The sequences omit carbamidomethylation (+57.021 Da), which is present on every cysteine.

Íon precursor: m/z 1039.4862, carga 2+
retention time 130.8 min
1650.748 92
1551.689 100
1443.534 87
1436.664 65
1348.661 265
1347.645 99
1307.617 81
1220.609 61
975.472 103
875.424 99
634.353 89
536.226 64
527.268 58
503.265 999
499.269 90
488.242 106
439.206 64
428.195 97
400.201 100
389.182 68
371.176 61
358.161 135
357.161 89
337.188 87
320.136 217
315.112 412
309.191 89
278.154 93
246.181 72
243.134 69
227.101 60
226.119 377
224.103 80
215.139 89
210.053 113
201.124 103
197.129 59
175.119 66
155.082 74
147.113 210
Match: GPCIVDESMLTGESVPQMK
Reliability: 99%
Also possible: nothing close
Modified residues: only the fixed ones; Chemical formula: C86H144N22O31S3; Calculated monoisotopic mass: 2076.9530 Da; Mass error: +2.3 ppm; Protein match: Probable manganese-transporting ATPase catp-8 (catp-8, P90747); Position in protein: 292-310; Neutral mass: 2076.958 Da
Identified fragments: 147.11 [y(1)], 155.08 [b(2)], 197.13 [int. VP], 215.14 [int. LT], 226.12 [int. PQ], 278.15 [y(2)], 315.11 [b(3)], 357.16 [int. PQM], 371.18 [int. PCI], 389.18 [y(3)-NH3], 400.20 [a(4)], 428.20 [b(4)], 499.27 [a(5)], 503.27 [y(4)], 527.27 [b(5)], 875.42 [y(8)], 1220.61 [y(11)], 1307.62 [y(12)], 1436.66 [y(13)], 1551.69 [y(14)], 1650.75 [y(15)]

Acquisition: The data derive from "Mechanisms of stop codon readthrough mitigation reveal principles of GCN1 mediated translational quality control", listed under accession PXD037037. Species in the dataset: Caenorhabditis elegans and Homo sapiens. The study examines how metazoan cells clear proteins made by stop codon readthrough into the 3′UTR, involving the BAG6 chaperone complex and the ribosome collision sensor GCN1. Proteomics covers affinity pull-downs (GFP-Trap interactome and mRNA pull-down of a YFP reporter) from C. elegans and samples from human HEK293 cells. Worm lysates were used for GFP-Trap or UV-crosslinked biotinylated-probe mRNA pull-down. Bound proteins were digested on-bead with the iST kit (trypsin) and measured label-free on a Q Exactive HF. For digestion, trypsin was used. Instrument: Q Exactive HF (fragmentation by HCD).